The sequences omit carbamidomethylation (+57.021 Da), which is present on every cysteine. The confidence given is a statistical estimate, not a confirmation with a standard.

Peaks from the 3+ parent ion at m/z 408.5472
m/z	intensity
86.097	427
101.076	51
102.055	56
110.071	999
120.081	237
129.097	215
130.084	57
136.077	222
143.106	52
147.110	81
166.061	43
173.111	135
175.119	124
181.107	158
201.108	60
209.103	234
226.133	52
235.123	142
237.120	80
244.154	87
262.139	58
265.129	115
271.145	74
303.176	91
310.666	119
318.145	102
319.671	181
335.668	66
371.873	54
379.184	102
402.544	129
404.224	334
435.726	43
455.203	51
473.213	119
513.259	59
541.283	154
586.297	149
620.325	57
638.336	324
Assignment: HATYLPHTAGR (prob. 99%)
Elemental formula: C54H82N18O15
Mass error: -0.8 ppm
Share of listed intensity explained: 68%
Bonds covered: 7 of 10
Measured neutral mass: 1222.620 Da
Residues whose order the peaks leave open: H1-A2, T3-Y4, A9-G10
Interpreted peaks: 175.119 is y1, 303.176 is y3, 404.224 is y4, 541.283 is y5, 271.145 is y5²⁺, 638.336 is y6, 319.671 is y6²⁺, 209.103 is b2, 473.213 is b4, 586.297 is b5, 262.139 is y5-H2O²⁺, 620.325 is y6-H2O, 310.666 is y6-H2O²⁺, 455.203 is b4-H2O, 181.107 is a2, 402.544 is precursor-H2O³⁺, 86.097 is L/I immonium, 110.071 is H immonium, 136.077 is Y immonium

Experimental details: The analysed material came from Musa AAB Group. Sample conditions: material: fruit pulp; extract: phenol extraction, ammonium acetate precipitation, tryptic digest. Proteins were subjected to digestion with trypsin. Instrument | Q Exactive.